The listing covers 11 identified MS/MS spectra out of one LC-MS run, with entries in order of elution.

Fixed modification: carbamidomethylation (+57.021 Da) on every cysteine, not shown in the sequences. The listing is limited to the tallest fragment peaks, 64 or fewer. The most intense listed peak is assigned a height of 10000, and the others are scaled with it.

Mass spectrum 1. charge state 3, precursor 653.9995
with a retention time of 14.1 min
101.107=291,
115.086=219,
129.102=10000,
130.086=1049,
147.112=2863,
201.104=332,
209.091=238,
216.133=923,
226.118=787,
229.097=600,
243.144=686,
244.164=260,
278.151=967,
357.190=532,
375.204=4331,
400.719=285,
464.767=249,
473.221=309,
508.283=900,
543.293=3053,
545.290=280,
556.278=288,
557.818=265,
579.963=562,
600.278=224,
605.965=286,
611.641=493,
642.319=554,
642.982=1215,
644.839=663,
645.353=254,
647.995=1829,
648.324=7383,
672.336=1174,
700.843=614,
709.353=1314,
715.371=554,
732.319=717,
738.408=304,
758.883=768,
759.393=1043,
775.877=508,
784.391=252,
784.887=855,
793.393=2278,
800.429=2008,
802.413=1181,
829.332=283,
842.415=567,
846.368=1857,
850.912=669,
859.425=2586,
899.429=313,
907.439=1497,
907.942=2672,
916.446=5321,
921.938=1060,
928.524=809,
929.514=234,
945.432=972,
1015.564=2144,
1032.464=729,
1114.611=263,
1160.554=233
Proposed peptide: KNNSSNSNVSKKEPAPMK
Certainty: confident
Modifications: none | Molecular formula: C80H138N26O29S | Protein's organism: Homo sapiens
Marked peaks: [(101.11, "a1"), (129.10, "y1-18"), (130.09, "y1-17"), (147.11, "y1"), (216.13, "int. SK"), (226.12, "b2-17"), (243.14, "b2"), (278.15, "y2"), (357.19, "b3"), (375.20, "y3"), (400.72, "y7(2+)"), (464.77, "y8(2+)"), (473.22, "b9(2+)"), (508.28, "y9(2+)"), (543.29, "y5"), (557.82, "y10(2+)"), (644.84, "b12(2+)"), (648.00, "parent-18(3+)"), (648.32, "parent-17(3+)"), (672.34, "y6"), (700.84, "b13-17(2+)"), (709.35, "b13(2+)"), (715.37, "y13(2+)"), (732.32, "b7"), (758.88, "y14(2+)"), (784.39, "b15-18(2+)"), (784.89, "b15-17(2+)"), (793.39, "b15(2+)"), (800.43, "y7"), (802.41, "y15(2+)"), (829.33, "b8-17"), (846.37, "b8"), (850.91, "y16-17(2+)"), (859.43, "y16(2+)"), (907.44, "b17(2+)"), (907.94, "y17-17(2+)"), (916.45, "y17(2+)"), (928.52, "y8"), (945.43, "b9"), (1015.56, "y9"), (1032.46, "b10"), (1114.61, "y10"), (1160.55, "b11")]

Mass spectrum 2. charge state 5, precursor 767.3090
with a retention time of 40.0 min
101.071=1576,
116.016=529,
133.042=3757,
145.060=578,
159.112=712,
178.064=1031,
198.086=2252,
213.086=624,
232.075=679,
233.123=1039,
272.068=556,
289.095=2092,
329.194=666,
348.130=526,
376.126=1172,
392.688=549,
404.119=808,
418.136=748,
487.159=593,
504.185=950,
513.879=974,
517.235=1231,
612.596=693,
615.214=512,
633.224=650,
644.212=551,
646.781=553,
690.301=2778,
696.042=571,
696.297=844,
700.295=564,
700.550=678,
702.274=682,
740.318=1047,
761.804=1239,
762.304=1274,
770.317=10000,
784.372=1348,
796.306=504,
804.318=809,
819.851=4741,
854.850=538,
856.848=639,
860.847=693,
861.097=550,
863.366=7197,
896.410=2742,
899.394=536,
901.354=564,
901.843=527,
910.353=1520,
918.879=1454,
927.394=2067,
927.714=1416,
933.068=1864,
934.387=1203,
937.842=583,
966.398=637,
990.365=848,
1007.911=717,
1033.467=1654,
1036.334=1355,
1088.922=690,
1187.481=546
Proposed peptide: GSACQECQDPNRFGPDCQSVCSCVHGVCNHGPR
Certainty: confident
Modifications: only the fixed ones | Molecular formula: C149H230N54O54S6 | Protein's organism: Homo sapiens
Marked peaks: [(101.07, "imm(Q)"), (133.04, "imm(C(cam))"), (145.06, "b2"), (198.09, "b3-18"), (213.09, "int. DP"), (232.08, "int. AC"), (289.10, "int. CQ"), (329.19, "y3"), (348.13, "a4"), (376.13, "b4"), (404.12, "int. CQD"), (418.14, "int. CQE"), (487.16, "b5-17"), (504.19, "b5"), (513.88, "y13(3+)"), (517.24, "y9(2+)"), (615.21, "b6-18"), (633.22, "b6"), (646.78, "y11(2+)"), (690.30, "y12(2+)"), (702.27, "b12(2+)"), (740.32, "y6"), (761.80, "y13-17(2+)"), (762.30, "y13-17(2+) M+1"), (770.32, "y13(2+)"), (804.32, "b14(2+)"), (819.85, "y14(2+)"), (854.85, "y15-17(2+)"), (863.37, "y15(2+)"), (896.41, "y8"), (901.35, "b16-18(2+)"), (901.84, "b16-17(2+)"), (910.35, "b16(2+)"), (918.88, "y16-17(2+)"), (927.39, "y16(2+)"), (933.07, "y24(3+)"), (990.37, "b17(2+)"), (1033.47, "y9"), (1036.33, "b9"), (1088.92, "b19-18(2+)")]

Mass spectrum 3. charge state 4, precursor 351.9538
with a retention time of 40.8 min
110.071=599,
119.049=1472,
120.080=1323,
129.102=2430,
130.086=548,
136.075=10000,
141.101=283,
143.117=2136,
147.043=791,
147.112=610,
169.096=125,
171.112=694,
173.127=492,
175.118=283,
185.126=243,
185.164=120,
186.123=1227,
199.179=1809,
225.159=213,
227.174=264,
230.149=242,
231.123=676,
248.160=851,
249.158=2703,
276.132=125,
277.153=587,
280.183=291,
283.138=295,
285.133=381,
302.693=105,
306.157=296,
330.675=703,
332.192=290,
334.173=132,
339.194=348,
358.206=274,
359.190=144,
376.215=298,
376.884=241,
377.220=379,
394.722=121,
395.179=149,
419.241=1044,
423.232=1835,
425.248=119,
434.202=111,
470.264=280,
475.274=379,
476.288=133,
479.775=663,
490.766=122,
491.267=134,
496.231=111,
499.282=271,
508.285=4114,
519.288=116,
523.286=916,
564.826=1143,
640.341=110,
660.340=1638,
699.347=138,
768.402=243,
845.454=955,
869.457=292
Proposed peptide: YIIGIGKHFQTK
Certainty: confident
Modifications: none | Molecular formula: C67H105N17O16 | Protein's organism: Homo sapiens
Marked peaks: [(110.07, "imm(H)"), (120.08, "imm(F)"), (129.10, "y1-18"), (130.09, "y1-17"), (136.08, "imm(Y)"), (143.12, "int. IG-28"), (147.11, "y1"), (171.11, "int. IG"), (186.12, "int. GK"), (199.18, "int. II-28"), (227.17, "int. II"), (230.15, "y2-18"), (248.16, "y2"), (249.16, "a2"), (276.13, "int. FQ"), (277.15, "b2"), (285.13, "int. HF"), (330.68, "y5(2+)"), (339.19, "y9(3+)"), (358.21, "y3-18"), (359.19, "y3-17"), (376.22, "y3"), (376.88, "y10(3+)"), (394.72, "y6(2+)"), (423.23, "y7(2+)"), (479.78, "y8(2+)"), (499.28, "y9-18(2+)"), (508.29, "y9(2+)"), (523.29, "y4"), (564.83, "y10(2+)"), (660.34, "y5"), (845.45, "y7")]

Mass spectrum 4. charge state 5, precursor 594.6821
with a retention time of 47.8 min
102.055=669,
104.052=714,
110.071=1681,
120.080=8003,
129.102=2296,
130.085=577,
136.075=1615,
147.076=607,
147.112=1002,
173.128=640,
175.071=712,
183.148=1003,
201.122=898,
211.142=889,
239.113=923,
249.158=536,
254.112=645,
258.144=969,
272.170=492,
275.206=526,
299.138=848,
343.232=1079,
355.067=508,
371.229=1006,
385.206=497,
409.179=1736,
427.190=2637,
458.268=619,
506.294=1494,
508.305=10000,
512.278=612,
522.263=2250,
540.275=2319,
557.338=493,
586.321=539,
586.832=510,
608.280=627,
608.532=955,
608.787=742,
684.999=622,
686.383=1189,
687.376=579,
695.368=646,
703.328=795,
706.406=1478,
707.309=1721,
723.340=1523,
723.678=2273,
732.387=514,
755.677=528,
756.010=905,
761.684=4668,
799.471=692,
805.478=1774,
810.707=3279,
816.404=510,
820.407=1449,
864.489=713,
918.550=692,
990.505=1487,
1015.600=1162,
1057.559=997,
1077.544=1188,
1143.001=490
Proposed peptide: HTTSIFDDFSHYEKRQEEEESVKK
Certainty: fairly confident
Modifications: none | Molecular formula: C129H193N35O46 | Protein's organism: Homo sapiens
Marked peaks: [(102.06, "imm(E)"), (110.07, "imm(H)"), (120.08, "imm(F)"), (129.10, "y1-18"), (130.09, "y1-17"), (136.08, "imm(Y)"), (147.11, "y1"), (239.11, "b2"), (275.21, "y2"), (409.18, "b4-18"), (427.19, "b4"), (512.28, "a5"), (522.26, "b5-18"), (540.28, "b5"), (685.00, "y16(3+)"), (695.37, "y11(2+)"), (723.34, "y17(3+)"), (723.68, "y17(3+) M+1"), (761.68, "y18(3+)"), (810.71, "y19(3+)")]

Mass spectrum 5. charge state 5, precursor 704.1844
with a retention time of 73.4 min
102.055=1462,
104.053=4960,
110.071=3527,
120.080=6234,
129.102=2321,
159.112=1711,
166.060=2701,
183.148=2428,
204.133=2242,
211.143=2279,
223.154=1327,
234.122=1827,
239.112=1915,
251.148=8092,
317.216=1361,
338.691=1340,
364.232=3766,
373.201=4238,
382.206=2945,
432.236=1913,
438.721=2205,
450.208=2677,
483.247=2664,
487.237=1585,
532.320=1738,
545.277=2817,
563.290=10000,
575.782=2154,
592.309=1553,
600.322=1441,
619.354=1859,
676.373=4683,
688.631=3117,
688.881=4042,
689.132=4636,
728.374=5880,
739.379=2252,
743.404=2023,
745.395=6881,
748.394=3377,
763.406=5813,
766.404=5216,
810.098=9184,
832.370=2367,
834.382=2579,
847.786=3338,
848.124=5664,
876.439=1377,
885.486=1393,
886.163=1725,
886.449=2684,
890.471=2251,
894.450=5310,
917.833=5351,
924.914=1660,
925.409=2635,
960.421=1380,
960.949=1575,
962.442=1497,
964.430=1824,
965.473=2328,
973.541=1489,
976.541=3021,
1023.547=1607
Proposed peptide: IHISVSEPIIPFRETITKPPKVDMVNEEIGK
Certainty: fairly confident
Modifications: none | Molecular formula: C159H262N40O47S | Protein's organism: Homo sapiens
Marked peaks: [(102.06, "imm(E)"), (104.05, "imm(M)"), (110.07, "imm(H)"), (120.08, "imm(F)"), (129.10, "y1-18"), (159.11, "y3(2+)"), (204.13, "y2"), (223.15, "a2"), (251.15, "b2"), (317.22, "y3"), (364.23, "b3"), (432.24, "b8(2+)"), (532.32, "b5-18"), (619.35, "b6-18"), (728.37, "y13(2+)"), (748.39, "b7-18"), (766.40, "b7"), (810.10, "y21(3+)"), (847.79, "y22(3+)"), (848.12, "y22(3+) M+1"), (885.49, "y23(3+)"), (917.83, "y24(3+)"), (976.54, "b9")]

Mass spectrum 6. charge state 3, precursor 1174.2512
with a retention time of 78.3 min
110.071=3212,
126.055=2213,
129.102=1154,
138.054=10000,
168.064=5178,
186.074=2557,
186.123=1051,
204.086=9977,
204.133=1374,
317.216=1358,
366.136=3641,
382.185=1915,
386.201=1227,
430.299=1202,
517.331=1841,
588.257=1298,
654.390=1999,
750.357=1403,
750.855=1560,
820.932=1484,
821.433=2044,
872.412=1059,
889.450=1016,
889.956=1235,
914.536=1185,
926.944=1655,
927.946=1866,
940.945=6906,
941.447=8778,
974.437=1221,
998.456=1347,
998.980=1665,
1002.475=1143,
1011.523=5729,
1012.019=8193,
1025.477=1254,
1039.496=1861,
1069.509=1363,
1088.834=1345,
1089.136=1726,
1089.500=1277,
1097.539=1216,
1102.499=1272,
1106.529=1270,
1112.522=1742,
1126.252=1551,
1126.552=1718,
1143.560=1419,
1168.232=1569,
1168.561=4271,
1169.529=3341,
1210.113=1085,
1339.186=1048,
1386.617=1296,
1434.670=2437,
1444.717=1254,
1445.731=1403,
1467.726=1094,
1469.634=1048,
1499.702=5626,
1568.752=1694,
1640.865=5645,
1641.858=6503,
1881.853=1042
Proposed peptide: GKAESDEEKQHFIPFHPVTAENDFLHSLLGK
Certainty: confident
Modifications: none | Molecular formula: C159H238N42O49 | Protein's organism: Homo sapiens
Marked peaks: [(110.07, "imm(H)"), (129.10, "y1-18"), (186.12, "b2"), (204.13, "y2"), (317.22, "y3"), (382.19, "int. PFH"), (386.20, "b4"), (430.30, "y4"), (517.33, "y5"), (588.26, "b6"), (654.39, "y6"), (750.36, "b13(2+)"), (750.86, "b13(2+) M+1"), (820.93, "y15(2+)"), (821.43, "y15(2+) M+1"), (872.41, "b15(2+)"), (889.45, "y16(2+)"), (889.96, "y16(2+) M+1"), (914.54, "y8"), (940.95, "b16(2+)"), (941.45, "b16(2+) M+1"), (974.44, "b9"), (1011.52, "y18(2+)"), (1012.02, "y18(2+) M+1"), (1102.50, "b10"), (1168.23, "parent-18(3+)"), (1168.56, "parent-17(3+)"), (1210.11, "y21(2+)"), (1386.62, "b12"), (1444.72, "y13"), (1445.73, "y13 M+1"), (1499.70, "b13"), (1640.87, "y15"), (1641.86, "y15 M+1")]

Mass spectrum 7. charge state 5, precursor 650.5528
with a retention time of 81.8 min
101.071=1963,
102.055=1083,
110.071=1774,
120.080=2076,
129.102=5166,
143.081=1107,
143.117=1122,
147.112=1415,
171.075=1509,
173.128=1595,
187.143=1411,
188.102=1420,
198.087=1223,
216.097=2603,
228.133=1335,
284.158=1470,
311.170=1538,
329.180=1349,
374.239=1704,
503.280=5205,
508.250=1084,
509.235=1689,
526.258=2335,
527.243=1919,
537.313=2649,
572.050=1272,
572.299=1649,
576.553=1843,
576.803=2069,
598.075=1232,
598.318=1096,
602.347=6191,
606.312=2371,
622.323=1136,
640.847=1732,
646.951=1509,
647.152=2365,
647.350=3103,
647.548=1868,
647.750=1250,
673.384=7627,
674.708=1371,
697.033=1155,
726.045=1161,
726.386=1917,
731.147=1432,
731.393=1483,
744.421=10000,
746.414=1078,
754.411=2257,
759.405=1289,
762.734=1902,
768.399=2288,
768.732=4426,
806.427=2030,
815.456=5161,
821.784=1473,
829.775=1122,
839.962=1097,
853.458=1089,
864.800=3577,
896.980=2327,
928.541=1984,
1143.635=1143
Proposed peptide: QSINTIESLKDVKDAVVQHSQLAAAVENLK
Certainty: confident
Modifications: none | Molecular formula: C140H238N40O48 | Protein's organism: Homo sapiens
Marked peaks: [(101.07, "a1"), (102.06, "imm(E)"), (110.07, "imm(H)"), (129.10, "y1-18"), (143.08, "int. AA"), (147.11, "y1"), (188.10, "a2"), (198.09, "b2-18"), (216.10, "b2"), (228.13, "int. IN"), (311.17, "b3-18"), (329.18, "b3"), (374.24, "y3"), (503.28, "y4"), (526.26, "b5-18"), (527.24, "b5-17"), (598.32, "y17(3+)"), (602.35, "y5"), (606.31, "b11-18(2+)"), (640.85, "y12(2+)"), (646.95, "parent-18(5+)"), (647.15, "parent-17(5+)"), (647.35, "parent-17(5+) M+1"), (647.55, "parent-17(5+) M+2"), (647.75, "parent-17(5+) M+3"), (673.38, "y6"), (744.42, "y7"), (754.41, "y14(2+)"), (815.46, "y8"), (821.78, "y23(3+)"), (864.80, "y24(3+)"), (896.98, "y17(2+)"), (928.54, "y9"), (1143.64, "y11")]

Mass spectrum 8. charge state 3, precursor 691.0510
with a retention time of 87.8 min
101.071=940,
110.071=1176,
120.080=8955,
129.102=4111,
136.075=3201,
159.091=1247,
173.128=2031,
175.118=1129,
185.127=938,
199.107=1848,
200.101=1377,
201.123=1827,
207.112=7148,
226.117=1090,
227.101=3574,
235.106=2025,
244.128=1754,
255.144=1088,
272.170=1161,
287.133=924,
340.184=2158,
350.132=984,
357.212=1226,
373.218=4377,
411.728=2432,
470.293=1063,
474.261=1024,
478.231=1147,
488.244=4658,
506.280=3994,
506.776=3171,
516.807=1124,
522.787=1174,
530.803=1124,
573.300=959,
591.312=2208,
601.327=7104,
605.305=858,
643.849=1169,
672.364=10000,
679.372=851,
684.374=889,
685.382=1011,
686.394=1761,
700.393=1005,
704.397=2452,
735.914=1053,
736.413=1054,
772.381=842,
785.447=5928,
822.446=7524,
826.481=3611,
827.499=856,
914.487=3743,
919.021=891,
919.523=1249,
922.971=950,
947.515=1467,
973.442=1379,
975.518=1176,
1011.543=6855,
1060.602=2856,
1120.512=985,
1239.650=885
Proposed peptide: SFDKLLKDLPELALDTPR
Certainty: confident
Modifications: none | Molecular formula: C94H155N23O29 | Protein's organism: Homo sapiens
Marked peaks: [(120.08, "imm(F)"), (175.12, "y1"), (185.13, "int. LA"), (199.11, "int. TP"), (207.11, "a2"), (227.10, "int. PE"), (235.11, "b2"), (244.13, "int. DK"), (255.14, "y2-17"), (272.17, "y2"), (340.18, "int. LPE"), (350.13, "b3"), (357.21, "int. DKL"), (373.22, "y3"), (470.29, "int. DKLL"), (474.26, "b8(2+)"), (478.23, "b4"), (488.24, "y4"), (506.28, "y9(2+)"), (530.80, "b9(2+)"), (573.30, "b5-18"), (591.31, "b5"), (601.33, "y5"), (643.85, "b11(2+)"), (672.36, "y6"), (684.37, "y12(2+)"), (700.39, "b12(2+)"), (704.40, "b6"), (735.91, "b13(2+)"), (736.41, "b13(2+) M+1"), (785.45, "y7"), (914.49, "y8"), (919.02, "y16(2+)"), (919.52, "a8"), (947.52, "b8"), (1011.54, "y9"), (1060.60, "b9"), (1239.65, "y11")]

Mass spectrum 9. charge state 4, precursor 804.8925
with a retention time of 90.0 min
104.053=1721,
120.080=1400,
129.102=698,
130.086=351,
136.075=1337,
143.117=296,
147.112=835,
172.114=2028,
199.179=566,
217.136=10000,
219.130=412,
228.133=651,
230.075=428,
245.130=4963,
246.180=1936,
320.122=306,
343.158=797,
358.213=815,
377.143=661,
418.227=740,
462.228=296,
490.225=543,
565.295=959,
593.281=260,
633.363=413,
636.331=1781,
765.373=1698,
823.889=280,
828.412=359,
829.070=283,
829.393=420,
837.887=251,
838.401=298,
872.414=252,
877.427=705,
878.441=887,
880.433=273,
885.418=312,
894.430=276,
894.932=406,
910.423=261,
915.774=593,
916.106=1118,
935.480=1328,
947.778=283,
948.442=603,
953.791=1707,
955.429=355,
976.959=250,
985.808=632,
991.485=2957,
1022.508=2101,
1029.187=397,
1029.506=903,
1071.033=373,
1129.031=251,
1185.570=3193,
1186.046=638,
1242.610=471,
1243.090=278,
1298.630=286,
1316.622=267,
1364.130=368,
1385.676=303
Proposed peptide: MLLNDFLNDQNRDKNSIYSGLEAFGDVK
Certainty: confident
Modifications: none | Molecular formula: C140H218N38O47S | Protein's organism: Homo sapiens
Marked peaks: [(104.05, "imm(M)"), (120.08, "imm(F)"), (129.10, "y1-18"), (130.09, "y1-17"), (136.08, "imm(Y)"), (147.11, "y1"), (217.14, "a2"), (228.13, "int. LN"), (230.08, "int. ND"), (245.13, "b2"), (246.18, "y2"), (320.12, "int. FGD"), (343.16, "int. LND"), (358.21, "b3"), (377.14, "int. NDF"), (418.23, "y4"), (490.23, "int. LNDF"), (565.30, "y5"), (636.33, "y6"), (765.37, "y7"), (828.41, "y22(3+)"), (877.43, "y23(3+)"), (915.77, "y24(3+)"), (916.11, "y24(3+) M+1"), (935.48, "y9"), (953.79, "y25(3+)"), (991.49, "y26(3+)"), (1022.51, "y10"), (1071.03, "y19(2+)"), (1185.57, "y11"), (1385.68, "y13")]

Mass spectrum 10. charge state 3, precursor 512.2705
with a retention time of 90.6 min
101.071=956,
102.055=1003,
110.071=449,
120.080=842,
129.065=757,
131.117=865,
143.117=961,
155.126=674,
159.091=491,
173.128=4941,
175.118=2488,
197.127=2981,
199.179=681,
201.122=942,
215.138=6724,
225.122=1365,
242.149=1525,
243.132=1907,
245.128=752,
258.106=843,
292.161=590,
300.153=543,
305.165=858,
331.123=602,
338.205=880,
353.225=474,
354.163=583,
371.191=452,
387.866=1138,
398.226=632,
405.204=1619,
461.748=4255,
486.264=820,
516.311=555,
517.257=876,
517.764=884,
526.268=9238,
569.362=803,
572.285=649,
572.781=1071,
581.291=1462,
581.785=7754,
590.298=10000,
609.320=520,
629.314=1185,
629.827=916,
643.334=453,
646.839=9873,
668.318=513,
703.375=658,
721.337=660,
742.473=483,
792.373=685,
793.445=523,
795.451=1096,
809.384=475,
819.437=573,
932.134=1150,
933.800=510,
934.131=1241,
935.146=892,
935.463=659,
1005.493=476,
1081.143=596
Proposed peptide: ELLQELAEFMRR
Certainty: confident
Modifications: none | Molecular formula: C67H111N19O20S | Protein's organism: Homo sapiens
Marked peaks: [(101.07, "imm(Q)"), (102.06, "a1"), (120.08, "imm(F)"), (175.12, "y1"), (215.14, "a2"), (225.12, "b2-18"), (242.15, "int. LQ"), (243.13, "b2"), (258.11, "int. QE"), (305.17, "y4(2+)"), (338.21, "b3-18"), (371.19, "int. LQE"), (405.20, "y6(2+)"), (461.75, "y7(2+)"), (517.26, "y8-18(2+)"), (526.27, "y8(2+)"), (581.29, "y9-18(2+)"), (581.79, "y9-17(2+)"), (590.30, "y9(2+)"), (609.32, "y4"), (646.84, "y10(2+)"), (703.38, "y11(2+)"), (721.34, "y5-17"), (792.37, "y6-17")]

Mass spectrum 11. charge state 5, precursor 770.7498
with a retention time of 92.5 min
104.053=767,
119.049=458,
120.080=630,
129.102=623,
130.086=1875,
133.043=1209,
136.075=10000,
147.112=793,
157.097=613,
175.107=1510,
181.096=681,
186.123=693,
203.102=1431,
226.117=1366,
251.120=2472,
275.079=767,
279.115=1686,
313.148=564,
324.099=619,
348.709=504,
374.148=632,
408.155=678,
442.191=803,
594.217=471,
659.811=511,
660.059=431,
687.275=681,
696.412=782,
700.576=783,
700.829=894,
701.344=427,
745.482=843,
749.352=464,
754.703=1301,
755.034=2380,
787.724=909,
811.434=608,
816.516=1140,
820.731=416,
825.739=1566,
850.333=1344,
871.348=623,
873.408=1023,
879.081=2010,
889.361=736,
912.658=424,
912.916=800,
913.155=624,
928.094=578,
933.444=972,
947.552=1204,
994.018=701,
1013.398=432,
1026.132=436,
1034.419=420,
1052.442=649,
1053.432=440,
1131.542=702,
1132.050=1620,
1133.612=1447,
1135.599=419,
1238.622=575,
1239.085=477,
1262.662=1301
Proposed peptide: TTPQSEMGGYYCNVCDCVVKDSINFLDHINGKK
Certainty: fairly confident
Modifications: only the fixed ones | Molecular formula: C163H253N45O55S4 | Protein's organism: Homo sapiens
Marked peaks: [(104.05, "imm(M)"), (120.08, "imm(F)"), (129.10, "y1-18"), (130.09, "y1-17"), (133.04, "imm(C(cam))"), (136.08, "imm(Y)"), (147.11, "y1"), (175.11, "a2"), (186.12, "int. GK"), (203.10, "b2"), (226.12, "int. PQ"), (275.08, "int. CN"), (313.15, "int. PQS"), (324.10, "int. YC"), (348.71, "y6(2+)"), (374.15, "int. CNV"), (442.19, "int. PQSE"), (696.41, "y6"), (754.70, "y19(3+)"), (755.03, "y19(3+) M+1"), (787.72, "y20(3+)"), (811.43, "y7"), (825.74, "y21(3+)"), (871.35, "b9-18"), (879.08, "y22(3+)"), (889.36, "b9"), (933.44, "y23(3+)"), (994.02, "y17(2+)"), (1034.42, "b10-18"), (1052.44, "b10"), (1131.54, "y19(2+)"), (1132.05, "y19(2+) M+1")]
Further peaks fit a co-eluting peptide: MFEGEMASLTAILK [z=2] - b2 279.12, b3 408.16, b5 594.22, y7 745.48, y8 816.52, y9 947.55, y11 1133.61, y12 1262.66

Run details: Source organism: Homo sapiens. The sample: extract: whole proteome; method: triplex SILAC (light/medium/heavy), basic reversed-phase fractionation, Q Exactive; silac mix: light lenalidomide 1 uM, medium lenalidomide 10 uM, heavy DMSO; fraction: 23. Digested with trypsin. Fragmentation method: HCD.